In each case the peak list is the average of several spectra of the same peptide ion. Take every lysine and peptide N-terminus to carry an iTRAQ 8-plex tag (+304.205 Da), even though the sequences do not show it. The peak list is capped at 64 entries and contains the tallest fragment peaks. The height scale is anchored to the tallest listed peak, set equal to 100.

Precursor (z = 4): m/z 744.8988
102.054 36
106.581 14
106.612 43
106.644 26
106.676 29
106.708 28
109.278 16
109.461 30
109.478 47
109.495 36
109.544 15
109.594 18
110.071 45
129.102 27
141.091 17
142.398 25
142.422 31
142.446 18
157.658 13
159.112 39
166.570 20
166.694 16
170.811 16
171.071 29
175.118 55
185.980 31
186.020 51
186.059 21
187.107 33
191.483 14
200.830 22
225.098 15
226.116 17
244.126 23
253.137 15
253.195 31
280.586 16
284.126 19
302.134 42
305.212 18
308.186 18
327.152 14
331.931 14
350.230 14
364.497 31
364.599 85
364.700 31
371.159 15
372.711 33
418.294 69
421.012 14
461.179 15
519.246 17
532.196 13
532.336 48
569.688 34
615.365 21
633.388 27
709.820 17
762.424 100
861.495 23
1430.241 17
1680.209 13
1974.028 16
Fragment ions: 175.118 y1 +R | 519.246 y4 +QTD | 418.294 b1 +L | 532.336 b2 +N | 633.388 b3 +T | 762.424 b4 +E | 861.495 b5 +V | 615.365 b3-H2O | 226.116 int GVS-H2O | 244.126 int GVS | 284.126 int SVD-H2O | 302.134 int SVD | 102.054 imm E | 110.071 imm H | 305.212 cleaved tag
Sequence: LNTEVLGVSVDSVFSHLAWVQTDR, good
Calculated mass: 2975.5659 Da
Bonds covered: 7 of 23

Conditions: The material is from Arabidopsis thaliana. Fragmentation method: HCD.